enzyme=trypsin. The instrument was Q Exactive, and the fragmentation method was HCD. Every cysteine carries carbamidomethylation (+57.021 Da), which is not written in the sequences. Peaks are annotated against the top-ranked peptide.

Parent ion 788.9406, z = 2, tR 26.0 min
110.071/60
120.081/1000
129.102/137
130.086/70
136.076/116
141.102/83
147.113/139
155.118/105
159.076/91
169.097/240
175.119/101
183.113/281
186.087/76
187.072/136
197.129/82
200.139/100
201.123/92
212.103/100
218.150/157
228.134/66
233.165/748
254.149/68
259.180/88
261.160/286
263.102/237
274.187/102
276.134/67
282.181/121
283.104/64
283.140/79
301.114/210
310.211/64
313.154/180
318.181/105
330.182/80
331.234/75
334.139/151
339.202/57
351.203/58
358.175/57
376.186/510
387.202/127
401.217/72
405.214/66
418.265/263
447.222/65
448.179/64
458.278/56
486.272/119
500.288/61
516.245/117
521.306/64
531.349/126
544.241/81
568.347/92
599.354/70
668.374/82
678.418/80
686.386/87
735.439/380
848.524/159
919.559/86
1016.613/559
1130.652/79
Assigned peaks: 120.081 (imm. F); 129.102 (y1-H2O+); 130.086 (y1-NH3+); 141.102 (internal PA-CO); 147.113 (y1+); 159.076 (internal DA-CO); 169.097 (internal PA); 186.087 (internal AN); 187.072 (internal DA); 200.139 (y2-H2O+); 201.123 (y2-NH3+); 212.103 (internal NP); 218.150 (y2+); 233.165 (a2+); 261.160 (b2+); 263.102 (internal FD); 282.181 (internal PAI); 283.140 (internal ANP); 301.114 (internal DAN); 318.181 (internal IGF); 331.234 (y3+); 334.139 (internal FDA); 339.202 (internal PAIG); 358.175 (b3-H2O+); 376.186 (b3+); 405.214 (internal GFLS); 418.265 (y4+); 447.222 (b4+); 448.179 (internal FDAN); 486.272 (internal PAIGF); 531.349 (y5+); 544.241 (b5-NH3+); 599.354 (internal PAIGFL); 678.418 (y6+); 735.439 (y7+); 848.524 (y8+); 919.559 (y9+); 1016.613 (y10+); 1130.652 (y11+)
Rank 1: LFDANPAIGFLSLAK (99%)
Modified residues: none | Chemical formula: C75H117N17O20 | Monoisotopic mass: 1575.8661 Da | Explained intensity: 76% | Cleavages seen: 13 of 14